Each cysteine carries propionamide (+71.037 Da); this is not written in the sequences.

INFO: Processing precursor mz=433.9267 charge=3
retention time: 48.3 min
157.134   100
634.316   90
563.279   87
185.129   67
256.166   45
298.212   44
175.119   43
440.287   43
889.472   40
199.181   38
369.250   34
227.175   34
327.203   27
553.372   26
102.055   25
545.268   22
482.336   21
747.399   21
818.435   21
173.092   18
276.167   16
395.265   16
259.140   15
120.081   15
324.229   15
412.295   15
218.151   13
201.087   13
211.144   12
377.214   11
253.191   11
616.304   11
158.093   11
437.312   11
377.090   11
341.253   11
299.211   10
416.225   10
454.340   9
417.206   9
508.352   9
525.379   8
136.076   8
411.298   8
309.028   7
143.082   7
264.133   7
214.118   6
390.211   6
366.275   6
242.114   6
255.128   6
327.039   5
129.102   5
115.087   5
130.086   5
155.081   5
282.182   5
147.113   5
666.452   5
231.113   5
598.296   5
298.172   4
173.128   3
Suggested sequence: ALLLAALAEGTTR
Chance of being right: 99%
Monoisotopic mass: 1298.7558 Da | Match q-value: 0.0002 | Residues the ladder does not order: A1-L2, E9-G10
Fragment matches:
ion	m/z
Imm-E	102.055
int. AA-CO	115.087
int. AA	143.082
a2	157.134
y1-NH3	158.093
int. AE-CO	173.092
y1	175.119
b2	185.129
int. LL-CO	199.181
int. AE	201.087
int. LL	227.175
int. LAA	256.166
y2-NH3	259.140
y2	276.167
b3	298.212
int. AALA	327.203
int. LLAA	369.250
y3	377.214
b4	411.298
y4-H2O	416.225
y4-NH3	417.206
a5	454.340
b5	482.336
a6	525.379
y5-H2O	545.268
b6	553.372
y5	563.279
y6-H2O	616.304
y6	634.316
b7	666.452
y7	747.399
y8	818.435
y9	889.472

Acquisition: Enzyme: trypsin. Mass spectrometer used: Q Exactive.